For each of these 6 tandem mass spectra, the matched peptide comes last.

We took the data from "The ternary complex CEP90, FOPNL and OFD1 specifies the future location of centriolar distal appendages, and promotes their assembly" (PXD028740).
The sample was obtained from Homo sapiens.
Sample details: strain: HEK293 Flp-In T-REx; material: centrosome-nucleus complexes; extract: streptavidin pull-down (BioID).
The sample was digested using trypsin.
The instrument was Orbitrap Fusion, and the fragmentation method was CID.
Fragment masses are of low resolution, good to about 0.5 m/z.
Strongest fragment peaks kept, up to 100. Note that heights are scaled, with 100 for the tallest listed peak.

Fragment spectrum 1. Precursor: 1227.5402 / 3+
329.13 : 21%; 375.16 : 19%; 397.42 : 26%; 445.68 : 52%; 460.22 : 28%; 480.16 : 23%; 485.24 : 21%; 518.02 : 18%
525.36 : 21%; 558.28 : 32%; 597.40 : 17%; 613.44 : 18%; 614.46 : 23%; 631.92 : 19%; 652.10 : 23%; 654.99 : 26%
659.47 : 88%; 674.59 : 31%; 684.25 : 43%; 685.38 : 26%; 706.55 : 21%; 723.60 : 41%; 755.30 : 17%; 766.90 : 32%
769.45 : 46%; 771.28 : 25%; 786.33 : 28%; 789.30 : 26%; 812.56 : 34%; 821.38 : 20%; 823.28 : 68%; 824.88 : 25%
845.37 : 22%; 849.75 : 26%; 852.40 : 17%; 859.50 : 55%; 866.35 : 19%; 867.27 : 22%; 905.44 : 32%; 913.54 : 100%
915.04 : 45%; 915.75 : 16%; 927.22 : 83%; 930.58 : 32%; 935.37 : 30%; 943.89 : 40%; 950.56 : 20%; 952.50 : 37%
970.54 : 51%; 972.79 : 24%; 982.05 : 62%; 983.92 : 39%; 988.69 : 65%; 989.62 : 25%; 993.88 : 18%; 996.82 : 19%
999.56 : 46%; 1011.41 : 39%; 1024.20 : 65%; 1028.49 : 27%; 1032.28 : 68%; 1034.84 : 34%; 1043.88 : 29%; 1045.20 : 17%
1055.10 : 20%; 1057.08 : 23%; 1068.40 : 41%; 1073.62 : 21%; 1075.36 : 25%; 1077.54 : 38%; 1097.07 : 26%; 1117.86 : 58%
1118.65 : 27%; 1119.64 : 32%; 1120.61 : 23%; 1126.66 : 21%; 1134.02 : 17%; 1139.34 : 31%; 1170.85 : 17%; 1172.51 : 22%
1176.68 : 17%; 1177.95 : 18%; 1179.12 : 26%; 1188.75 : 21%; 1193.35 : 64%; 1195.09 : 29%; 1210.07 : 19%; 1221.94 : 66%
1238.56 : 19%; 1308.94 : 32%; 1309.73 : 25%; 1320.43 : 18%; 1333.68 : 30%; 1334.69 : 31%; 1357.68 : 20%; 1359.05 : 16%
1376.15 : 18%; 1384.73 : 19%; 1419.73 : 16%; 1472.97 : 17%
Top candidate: AVATAAQAQTGPEEDSGSSEEESDSEEEAETLAQVK
How sure: 90%
What each peak is: 485.24 (b6); 558.28 (y5); 613.44 (b7); 659.47 (y6); 684.25 (b8); 812.56 (b9); 859.50 (y8); 913.54 (b10); 970.54 (b11); 988.69 (y9); 989.62 (y9 M+1); 1073.62 (b22^2+); 1077.54 (y20^2+); 1117.86 (y10); 1221.94 (p-H2O^3+); 1333.68 (y12); 1384.73 (y26^2+)

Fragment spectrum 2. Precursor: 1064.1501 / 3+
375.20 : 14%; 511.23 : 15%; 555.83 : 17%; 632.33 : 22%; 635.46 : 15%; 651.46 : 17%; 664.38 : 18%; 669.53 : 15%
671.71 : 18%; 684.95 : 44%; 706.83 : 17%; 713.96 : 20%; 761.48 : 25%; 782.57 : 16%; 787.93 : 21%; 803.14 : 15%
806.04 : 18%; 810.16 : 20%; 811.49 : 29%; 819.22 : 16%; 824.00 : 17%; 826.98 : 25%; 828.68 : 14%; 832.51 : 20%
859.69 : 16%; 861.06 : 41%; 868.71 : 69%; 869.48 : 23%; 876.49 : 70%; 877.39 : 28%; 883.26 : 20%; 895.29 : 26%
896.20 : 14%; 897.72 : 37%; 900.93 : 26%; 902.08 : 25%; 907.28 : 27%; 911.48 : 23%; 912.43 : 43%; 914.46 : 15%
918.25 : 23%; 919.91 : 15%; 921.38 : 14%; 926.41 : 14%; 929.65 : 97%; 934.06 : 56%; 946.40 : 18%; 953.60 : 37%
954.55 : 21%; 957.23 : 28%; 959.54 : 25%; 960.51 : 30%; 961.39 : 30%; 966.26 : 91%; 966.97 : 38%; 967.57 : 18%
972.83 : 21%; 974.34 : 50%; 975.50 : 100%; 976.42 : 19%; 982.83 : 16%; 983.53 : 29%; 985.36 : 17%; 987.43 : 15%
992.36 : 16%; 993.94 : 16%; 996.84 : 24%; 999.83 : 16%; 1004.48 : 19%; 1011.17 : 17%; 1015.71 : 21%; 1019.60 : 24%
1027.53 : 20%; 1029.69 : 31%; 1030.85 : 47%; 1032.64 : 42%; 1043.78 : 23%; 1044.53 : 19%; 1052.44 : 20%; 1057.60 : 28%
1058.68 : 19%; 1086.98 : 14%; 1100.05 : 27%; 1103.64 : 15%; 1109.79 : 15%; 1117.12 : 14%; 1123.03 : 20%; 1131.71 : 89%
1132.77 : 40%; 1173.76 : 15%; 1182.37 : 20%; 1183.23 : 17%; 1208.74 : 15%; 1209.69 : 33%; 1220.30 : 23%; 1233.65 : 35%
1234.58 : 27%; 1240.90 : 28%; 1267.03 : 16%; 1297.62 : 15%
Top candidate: NIQENTQTPTVQEESEEEEVDETGVEVK
How sure: 90%
What each peak is: 375.20 (y3); 632.33 (y6); 761.48 (y7); 876.49 (y8); 877.39 (y8 M+1); 911.48 (b8-H2O); 929.65 (b8); 975.50 (y9); 976.42 (y9 M+1); 1032.64 (y18^2+); 1131.71 (y20^2+); 1182.37 (y21^2+); 1233.65 (y11); 1234.58 (y11 M+1)

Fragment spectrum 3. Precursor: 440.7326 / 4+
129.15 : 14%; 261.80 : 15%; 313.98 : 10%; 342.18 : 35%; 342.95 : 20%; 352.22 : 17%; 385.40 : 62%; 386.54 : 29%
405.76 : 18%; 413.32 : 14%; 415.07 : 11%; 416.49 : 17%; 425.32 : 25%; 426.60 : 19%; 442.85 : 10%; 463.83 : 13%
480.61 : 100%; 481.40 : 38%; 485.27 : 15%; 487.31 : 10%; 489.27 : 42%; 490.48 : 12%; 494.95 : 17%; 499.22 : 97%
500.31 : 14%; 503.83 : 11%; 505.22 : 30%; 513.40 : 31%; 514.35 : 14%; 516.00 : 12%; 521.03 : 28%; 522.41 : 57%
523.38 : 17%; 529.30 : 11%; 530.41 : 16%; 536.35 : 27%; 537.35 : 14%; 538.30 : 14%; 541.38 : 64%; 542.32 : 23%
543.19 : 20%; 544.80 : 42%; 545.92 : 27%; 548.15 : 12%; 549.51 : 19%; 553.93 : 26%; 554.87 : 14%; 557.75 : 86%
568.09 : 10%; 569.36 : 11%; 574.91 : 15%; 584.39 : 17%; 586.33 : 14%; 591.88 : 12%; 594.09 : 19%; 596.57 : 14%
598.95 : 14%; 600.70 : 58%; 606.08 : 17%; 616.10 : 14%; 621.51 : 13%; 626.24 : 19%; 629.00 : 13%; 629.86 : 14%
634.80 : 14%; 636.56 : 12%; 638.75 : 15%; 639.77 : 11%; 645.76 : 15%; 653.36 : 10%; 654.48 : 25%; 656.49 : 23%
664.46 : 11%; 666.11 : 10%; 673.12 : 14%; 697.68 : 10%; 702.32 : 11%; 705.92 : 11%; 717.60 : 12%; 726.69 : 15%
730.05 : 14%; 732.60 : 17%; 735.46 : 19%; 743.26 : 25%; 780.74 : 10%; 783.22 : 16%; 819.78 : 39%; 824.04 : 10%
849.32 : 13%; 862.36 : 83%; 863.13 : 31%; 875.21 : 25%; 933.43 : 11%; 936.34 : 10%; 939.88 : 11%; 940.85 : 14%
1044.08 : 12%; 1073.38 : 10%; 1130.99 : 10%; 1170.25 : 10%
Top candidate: AKPEDLEQNNVHPIR
How sure: 99%
What each peak is: 385.40 (y3); 425.32 (y7^2+); 489.27 (y8^2+); 513.40 (b9^2+); 522.41 (y4); 541.38 (b5); 542.32 (b5 M+1); 553.93 (y9^2+); 621.51 (y5); 654.48 (b6); 732.60 (y12^2+); 735.46 (y6)

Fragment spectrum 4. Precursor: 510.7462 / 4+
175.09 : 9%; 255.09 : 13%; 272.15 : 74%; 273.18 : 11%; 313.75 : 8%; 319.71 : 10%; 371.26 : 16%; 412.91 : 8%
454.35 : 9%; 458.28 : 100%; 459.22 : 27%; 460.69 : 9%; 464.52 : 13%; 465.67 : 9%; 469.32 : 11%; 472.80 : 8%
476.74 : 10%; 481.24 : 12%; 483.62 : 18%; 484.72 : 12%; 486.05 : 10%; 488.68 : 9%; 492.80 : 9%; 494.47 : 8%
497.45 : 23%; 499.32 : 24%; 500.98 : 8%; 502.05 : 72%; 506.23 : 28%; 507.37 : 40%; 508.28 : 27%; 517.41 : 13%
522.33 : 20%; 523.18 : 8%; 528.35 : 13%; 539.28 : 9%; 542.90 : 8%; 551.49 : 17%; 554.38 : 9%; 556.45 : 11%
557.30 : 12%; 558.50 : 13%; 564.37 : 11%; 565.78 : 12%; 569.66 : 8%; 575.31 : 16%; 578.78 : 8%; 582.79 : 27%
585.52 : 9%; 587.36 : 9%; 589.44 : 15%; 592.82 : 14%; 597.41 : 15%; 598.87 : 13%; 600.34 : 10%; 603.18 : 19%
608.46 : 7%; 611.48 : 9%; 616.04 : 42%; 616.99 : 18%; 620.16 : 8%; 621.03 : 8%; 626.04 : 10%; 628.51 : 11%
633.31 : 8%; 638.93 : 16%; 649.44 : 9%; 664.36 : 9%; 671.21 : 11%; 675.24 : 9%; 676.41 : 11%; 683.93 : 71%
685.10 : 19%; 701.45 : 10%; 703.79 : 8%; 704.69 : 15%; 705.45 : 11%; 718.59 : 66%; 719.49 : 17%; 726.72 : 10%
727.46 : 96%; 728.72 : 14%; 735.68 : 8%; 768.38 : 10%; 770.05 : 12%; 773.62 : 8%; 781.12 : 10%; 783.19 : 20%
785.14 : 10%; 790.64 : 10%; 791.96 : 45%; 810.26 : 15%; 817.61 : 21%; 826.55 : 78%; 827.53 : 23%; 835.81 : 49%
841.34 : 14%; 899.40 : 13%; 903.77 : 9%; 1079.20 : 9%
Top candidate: KEIQN(deam)GNLHESDSESVPR
How sure: 90%
What each peak is: 175.09 (y1); 272.15 (y2); 371.26 (y3 or b3); 458.28 (y4); 459.22 (y4 M+1); 481.24 (b4-H2O); 494.47 (y9-H2O^2+); 499.32 (b4); 582.79 (b10^2+); 587.36 (y5); 628.51 (y11^2+); 671.21 (b6); 683.93 (b12^2+); 718.59 (b13-H2O^2+); 727.46 (b13^2+); 768.38 (b7-NH3); 791.96 (b14^2+); 826.55 (b15-H2O^2+ or y15-H2O^2+); 835.81 (y15^2+ or b15^2+)

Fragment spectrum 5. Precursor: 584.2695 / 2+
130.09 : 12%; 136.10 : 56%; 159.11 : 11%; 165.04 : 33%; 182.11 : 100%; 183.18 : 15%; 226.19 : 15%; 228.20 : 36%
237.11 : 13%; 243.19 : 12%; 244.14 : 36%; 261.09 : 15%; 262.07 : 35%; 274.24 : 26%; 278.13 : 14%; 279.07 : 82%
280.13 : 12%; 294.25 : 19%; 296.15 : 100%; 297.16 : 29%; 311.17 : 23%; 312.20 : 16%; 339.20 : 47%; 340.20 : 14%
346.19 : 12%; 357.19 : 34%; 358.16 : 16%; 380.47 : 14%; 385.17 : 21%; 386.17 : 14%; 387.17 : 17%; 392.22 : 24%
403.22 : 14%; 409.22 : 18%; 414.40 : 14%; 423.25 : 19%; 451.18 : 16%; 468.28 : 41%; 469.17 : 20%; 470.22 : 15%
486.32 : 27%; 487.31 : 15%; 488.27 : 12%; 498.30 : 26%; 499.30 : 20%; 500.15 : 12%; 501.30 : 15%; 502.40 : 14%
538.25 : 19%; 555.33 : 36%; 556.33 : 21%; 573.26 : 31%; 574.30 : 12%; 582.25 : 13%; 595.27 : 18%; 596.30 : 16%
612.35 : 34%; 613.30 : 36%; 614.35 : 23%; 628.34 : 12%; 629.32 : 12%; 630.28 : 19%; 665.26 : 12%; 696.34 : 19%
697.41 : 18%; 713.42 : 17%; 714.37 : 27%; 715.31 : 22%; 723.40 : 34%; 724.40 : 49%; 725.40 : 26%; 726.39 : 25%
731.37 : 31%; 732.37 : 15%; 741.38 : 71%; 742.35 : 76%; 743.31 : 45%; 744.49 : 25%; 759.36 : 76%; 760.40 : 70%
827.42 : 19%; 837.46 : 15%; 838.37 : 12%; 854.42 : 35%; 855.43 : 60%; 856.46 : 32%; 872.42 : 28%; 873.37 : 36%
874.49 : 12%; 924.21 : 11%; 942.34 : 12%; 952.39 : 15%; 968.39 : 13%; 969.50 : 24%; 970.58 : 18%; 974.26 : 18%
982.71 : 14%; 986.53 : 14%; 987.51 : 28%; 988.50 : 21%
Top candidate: ENLESWLNY
How sure: 99%
What each peak is: 136.10 (imm. Y); 159.11 (imm. W); 182.11 (y1); 226.19 (b2-H2O); 244.14 (b2); 278.13 (y2-H2O); 296.15 (y2); 339.20 (b3-H2O); 357.19 (b3); 392.22 (y3-NH3); 409.22 (y3); 486.32 (b4); 573.26 (b5); 574.30 (b5 M+1); 595.27 (y4); 741.38 (b6-H2O); 759.36 (b6); 854.42 (b7-H2O); 872.42 (b7); 969.50 (b8-NH3); 970.58 (b8-NH3 M+1); 986.53 (b8)

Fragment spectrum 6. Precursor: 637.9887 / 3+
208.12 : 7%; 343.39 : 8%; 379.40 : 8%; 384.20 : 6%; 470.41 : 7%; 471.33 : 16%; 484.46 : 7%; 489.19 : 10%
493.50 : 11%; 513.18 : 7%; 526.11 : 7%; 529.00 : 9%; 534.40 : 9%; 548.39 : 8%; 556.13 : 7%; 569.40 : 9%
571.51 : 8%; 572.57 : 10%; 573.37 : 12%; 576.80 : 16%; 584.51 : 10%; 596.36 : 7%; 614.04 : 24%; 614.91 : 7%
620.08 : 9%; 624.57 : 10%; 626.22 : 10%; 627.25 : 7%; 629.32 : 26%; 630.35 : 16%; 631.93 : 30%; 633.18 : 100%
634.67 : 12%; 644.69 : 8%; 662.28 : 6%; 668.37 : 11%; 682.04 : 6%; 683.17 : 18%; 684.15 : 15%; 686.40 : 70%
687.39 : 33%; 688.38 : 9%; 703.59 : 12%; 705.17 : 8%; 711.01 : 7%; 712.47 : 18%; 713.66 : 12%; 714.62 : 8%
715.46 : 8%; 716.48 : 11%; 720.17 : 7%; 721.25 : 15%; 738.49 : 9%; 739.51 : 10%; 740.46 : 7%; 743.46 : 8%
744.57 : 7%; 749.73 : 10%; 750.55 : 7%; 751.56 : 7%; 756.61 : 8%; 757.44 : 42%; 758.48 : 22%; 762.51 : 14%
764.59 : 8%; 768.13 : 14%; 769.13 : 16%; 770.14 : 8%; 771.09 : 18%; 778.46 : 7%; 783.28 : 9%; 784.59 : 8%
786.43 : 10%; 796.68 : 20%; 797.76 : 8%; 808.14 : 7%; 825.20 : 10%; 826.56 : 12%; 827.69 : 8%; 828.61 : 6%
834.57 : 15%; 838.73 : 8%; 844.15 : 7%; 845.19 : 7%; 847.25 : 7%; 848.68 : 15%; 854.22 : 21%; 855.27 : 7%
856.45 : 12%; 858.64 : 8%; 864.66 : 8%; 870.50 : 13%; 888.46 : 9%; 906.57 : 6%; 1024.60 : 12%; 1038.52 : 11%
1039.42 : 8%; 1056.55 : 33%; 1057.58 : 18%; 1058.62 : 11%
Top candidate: AGTATSPAGSSPAVAGGTQRPA
How sure: 99%
What each peak is: 343.39 (y3); 379.40 (y8^2+); 384.20 (b5-H2O); 471.33 (y4); 489.19 (b6); 493.50 (b12^2+); 529.00 (b13^2+); 614.04 (b15^2+); 629.32 (y6 or a8); 633.18 (b16-H2O^2+); 668.37 (y7-H2O); 686.40 (y7); 687.39 (y7 M+1); 712.47 (y16^2+ or b18-H2O^2+); 757.44 (y8); 758.48 (y8 M+1); 856.45 (y9); 888.46 (b11); 1024.60 (y11); 1038.52 (b13-H2O); 1039.42 (b13-H2O M+1); 1056.55 (b13); 1057.58 (b13 M+1)